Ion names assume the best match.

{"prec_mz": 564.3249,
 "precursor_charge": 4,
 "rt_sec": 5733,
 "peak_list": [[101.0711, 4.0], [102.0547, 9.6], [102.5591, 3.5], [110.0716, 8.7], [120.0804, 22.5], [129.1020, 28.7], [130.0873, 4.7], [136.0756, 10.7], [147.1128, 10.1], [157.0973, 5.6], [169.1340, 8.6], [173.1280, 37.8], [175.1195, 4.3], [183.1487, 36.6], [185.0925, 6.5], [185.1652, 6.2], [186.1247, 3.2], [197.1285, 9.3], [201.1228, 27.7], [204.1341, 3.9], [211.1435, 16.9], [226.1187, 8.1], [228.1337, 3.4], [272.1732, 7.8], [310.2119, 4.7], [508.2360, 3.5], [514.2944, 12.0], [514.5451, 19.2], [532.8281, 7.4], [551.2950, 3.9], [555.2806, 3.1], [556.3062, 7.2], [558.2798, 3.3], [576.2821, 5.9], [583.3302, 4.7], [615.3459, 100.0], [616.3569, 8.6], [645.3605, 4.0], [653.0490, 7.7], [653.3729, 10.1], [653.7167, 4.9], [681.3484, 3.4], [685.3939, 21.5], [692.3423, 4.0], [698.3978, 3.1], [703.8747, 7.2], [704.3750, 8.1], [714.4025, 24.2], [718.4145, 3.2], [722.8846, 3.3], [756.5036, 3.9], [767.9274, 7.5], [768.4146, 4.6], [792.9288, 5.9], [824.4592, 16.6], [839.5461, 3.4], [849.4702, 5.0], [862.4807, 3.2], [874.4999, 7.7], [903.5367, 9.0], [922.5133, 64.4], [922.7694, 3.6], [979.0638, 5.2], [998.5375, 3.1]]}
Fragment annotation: 615.3459 is y16 3+, 922.5133 is y16 2+, 173.1280 is a2, 183.1487 is int(PL-CO), 129.1020 is y1-H2O, 201.1228 is b2, 714.4025 is y19 3+, 120.0804 is F immonium, 685.3939 is y18 3+, 514.5451 is y18 4+ isotope, 211.1435 is int(PL), 824.4592 is y14 2+, 514.2944 is y18 4+, 147.1128 is y1, 102.0547 is E immonium, 197.1285 is int(PV), 169.1340 is int(PV-CO), 704.3750 is y12 2+ isotope, 653.0490 is y17 3+, 767.9274 is y13 2+, 703.8747 is y12 2+, 185.0925 is int(SP), 157.0973 is int(SP-CO), 979.0638 is y17 2+, 130.0873 is y1-NH3, 310.2119 is int(LPV), 101.0711 is Q immonium, 645.3605 is y6
Candidate: ISPLPVLKEIFRTDGEQALK
Assignment confidence: probable
Next best: ISPIPVLKEIFRTDGEQALK, unlikely
Molecular formula: C103H172N26O30
Precursor mass error: -1.2 ppm
Bond coverage: 9 of 19
Measured neutral mass: 2253.270 Da

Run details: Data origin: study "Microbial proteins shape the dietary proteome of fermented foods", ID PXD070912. Sample details: material: tempeh; extract: SDS lysate, S-Trap tryptic peptides. Digest: trypsin. Recorded with HCD fragmentation (instrument: Orbitrap Exploris 480).